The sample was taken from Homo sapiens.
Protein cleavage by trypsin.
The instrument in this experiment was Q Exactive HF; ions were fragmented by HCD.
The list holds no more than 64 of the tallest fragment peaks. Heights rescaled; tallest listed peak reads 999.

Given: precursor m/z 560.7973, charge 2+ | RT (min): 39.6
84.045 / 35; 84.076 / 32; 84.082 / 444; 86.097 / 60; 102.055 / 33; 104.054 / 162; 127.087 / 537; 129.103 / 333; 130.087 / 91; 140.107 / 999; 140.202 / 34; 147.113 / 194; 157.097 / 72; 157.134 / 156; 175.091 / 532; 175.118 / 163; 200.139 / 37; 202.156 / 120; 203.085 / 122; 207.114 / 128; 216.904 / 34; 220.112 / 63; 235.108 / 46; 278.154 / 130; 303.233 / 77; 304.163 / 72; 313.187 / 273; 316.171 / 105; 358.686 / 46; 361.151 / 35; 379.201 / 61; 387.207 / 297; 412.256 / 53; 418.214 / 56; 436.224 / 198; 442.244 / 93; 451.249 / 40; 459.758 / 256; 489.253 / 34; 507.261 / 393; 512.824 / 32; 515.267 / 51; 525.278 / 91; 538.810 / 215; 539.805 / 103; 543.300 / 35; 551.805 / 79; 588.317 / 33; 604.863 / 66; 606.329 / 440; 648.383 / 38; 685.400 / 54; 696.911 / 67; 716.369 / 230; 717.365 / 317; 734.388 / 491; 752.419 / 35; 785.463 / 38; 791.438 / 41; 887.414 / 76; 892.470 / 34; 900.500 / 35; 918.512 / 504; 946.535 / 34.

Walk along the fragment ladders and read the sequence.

Precursor m/z 560.7973, charge 2+, neutral mass 1119.580 Da.

We read the y series from the C-terminus, starting from water plus a proton (19.018):
y1 147.113: +128.095 = K
y2 278.154: +131.041 = M
y3 379.201: +101.047 = T
y4 436.224: +57.023 = G
y5 507.261: +71.037 = A
y6 606.329: +99.068 = V
y7 734.388: +128.059 = Q
y? 918.512: +184.124 = a gap that could be A + L/I
MH+ exceeds the last y ion by 202.08, corresponding to a gap that could be A + M, or C + V, or D + S

b ladder, read from the N-terminal end, beginning with a proton (1.007):
b2 203.085: +202.078 = a gap that could be A + M, or C + V, or D + S, or T + T
b? 387.207: +184.122 = a gap that could be A + L/I
b? 515.267: +128.060 = Q

From these steps alone: [202.078 Da][184.122 Da]QVAGTMK.

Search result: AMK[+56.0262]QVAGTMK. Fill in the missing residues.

Gap 202.078 -> AM (202.078)
Gap 184.122 -> K[+56.0262] (184.121)
The peptide's calculated mass is 1119.578 Da.

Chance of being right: 90%
Identified fragments:
147.113,y1
278.154,y2
379.201,y3
436.224,y4
507.261,y5
606.329,y6
734.388,y7
918.512,y8
459.758,y8(2+)
525.278,y9(2+)
203.085,b2
387.207,b3
515.267,b4
129.103,y1-18
130.087,y1-17
418.214,y4-18
489.253,y5-18
588.317,y6-18
717.365,y7-17
900.500,y8-18
451.249,y8-17(2+)
175.091,a2
313.187,internal K[+56.0262]Q
316.171,internal MK[+56.0262]
412.256,internal K[+56.0262]QV
543.300,internal MK[+56.0262]QV
84.045,Imm-Q-17
84.082,Imm-K-17
104.054,Imm-M